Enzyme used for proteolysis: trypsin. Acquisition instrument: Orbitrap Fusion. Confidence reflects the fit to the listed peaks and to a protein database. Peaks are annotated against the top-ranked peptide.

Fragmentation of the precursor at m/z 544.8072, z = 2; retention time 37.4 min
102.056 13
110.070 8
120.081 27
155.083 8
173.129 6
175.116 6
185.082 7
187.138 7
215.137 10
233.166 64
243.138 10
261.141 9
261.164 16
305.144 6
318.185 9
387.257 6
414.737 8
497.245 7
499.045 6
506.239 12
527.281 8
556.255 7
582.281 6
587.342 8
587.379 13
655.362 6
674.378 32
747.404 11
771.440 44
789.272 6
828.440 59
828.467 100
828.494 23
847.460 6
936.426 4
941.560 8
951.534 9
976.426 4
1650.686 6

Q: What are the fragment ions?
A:
imm E: 102.06
imm F: 120.08
int(GP): 155.08
y1+: 175.12
a2+: 233.17
b2+: 261.16
b3+: 318.19
y8++: 414.74
y5+: 587.34
y6+: 674.38
y7+: 771.44
y8+: 828.47
y9+: 941.56

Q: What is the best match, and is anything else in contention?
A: FIGPSAEVIR
P(correct): 0.99

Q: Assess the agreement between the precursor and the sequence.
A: The expected m/z is 544.8086, making the error -2.5 ppm.

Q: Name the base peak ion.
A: The ion observed at m/z 828.467 is y8+. It represents the last 8 residues (GPSAEVIR), charge 1+.

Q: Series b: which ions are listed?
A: b2 and b3.

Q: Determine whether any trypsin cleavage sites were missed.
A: Count: 0.